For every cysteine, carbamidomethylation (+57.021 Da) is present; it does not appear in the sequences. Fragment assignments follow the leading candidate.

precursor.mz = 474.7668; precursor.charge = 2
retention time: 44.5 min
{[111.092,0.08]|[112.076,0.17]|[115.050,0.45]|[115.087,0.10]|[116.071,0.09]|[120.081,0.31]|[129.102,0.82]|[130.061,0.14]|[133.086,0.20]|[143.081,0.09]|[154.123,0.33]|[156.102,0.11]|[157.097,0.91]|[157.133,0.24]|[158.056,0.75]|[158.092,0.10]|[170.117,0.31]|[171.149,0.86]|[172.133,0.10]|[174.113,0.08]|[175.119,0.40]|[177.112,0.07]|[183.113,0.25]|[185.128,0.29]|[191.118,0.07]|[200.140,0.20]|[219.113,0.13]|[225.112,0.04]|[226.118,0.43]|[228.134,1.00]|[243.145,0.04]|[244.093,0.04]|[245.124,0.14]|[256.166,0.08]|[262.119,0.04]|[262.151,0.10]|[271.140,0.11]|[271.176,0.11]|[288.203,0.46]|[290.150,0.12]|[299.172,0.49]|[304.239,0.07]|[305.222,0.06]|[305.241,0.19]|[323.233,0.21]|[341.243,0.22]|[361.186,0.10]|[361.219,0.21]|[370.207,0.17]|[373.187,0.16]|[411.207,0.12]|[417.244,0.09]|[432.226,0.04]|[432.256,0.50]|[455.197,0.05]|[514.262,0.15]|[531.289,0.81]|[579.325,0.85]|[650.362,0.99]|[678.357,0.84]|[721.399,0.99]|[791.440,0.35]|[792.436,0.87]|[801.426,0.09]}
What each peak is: AA-CO internal = 115.087 | immonium F = 120.081 | a1 = 129.102 | AA internal = 143.081 | b1 = 157.097 | y1-NH3 = 158.092 | y1 = 175.119 | AF-CO internal = 191.118 | a2 = 200.140 | AF internal = 219.113 | b2 = 228.134 | y2-NH3 = 245.124 | y2 = 262.151 | a3 = 271.176 | AAF internal = 290.150 | b3 = 299.172 | AAAF internal = 361.186 | y3 = 361.219 | b4 = 370.207 | y4 = 432.256 | y5 = 579.325 | y6 = 650.362 | y7 = 721.399 | y8 = 792.436
Top hit: [+43.0058]-LAAAFAVSR, probability 90%
Elemental formula: C42H69N13O12 | Monoisotopic mass: 947.5189 Da | Bonds covered: 8 of 8 | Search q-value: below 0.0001 | Source protein: Trifunctional enzyme subunit beta, mitochondrial (Hadhb, Q99JY0) | Position in protein: 231-239 | Protein's organism: Mus musculus | Precursor neutral mass: 947.519 Da

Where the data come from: Organism: Mus musculus. Proteins were proteolysed with trypsin. Spectra were acquired by HCD fragmentation.